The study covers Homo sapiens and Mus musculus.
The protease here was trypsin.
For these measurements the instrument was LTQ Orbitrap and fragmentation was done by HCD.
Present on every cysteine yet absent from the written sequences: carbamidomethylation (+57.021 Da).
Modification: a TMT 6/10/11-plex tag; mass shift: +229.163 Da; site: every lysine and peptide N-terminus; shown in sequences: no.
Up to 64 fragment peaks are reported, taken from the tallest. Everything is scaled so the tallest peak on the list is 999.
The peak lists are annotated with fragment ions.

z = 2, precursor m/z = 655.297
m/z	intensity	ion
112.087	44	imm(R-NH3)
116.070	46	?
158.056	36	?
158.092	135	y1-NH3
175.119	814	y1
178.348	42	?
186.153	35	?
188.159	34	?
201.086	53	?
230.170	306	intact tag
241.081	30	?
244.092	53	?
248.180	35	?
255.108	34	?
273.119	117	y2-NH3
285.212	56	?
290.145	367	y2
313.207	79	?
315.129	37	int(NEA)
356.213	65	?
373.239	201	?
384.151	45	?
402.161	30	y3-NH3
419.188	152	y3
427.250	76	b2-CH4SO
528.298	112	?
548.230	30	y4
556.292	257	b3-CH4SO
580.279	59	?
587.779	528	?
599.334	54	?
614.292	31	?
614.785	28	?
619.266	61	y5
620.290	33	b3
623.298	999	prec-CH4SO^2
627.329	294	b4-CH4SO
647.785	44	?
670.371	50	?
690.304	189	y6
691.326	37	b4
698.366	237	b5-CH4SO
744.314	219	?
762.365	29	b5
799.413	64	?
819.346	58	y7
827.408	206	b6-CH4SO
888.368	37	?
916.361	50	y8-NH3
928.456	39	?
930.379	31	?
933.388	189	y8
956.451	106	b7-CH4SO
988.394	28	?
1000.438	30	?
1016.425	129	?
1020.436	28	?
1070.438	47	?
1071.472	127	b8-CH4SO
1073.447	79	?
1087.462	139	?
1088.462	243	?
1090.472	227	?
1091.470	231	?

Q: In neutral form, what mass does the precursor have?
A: 1308.579 Da; that is (m/z − 1.00728) times 2.

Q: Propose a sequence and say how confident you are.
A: M[Oxidation]NEAAEEDR (99%)

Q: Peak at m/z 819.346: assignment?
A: The ion y7 accounts for m/z 819.346: the last 7 residues (EAAEEDR), charge 1+.

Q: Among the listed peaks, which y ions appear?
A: y1, y2, y3, y4, y5, y6, y7 and y8.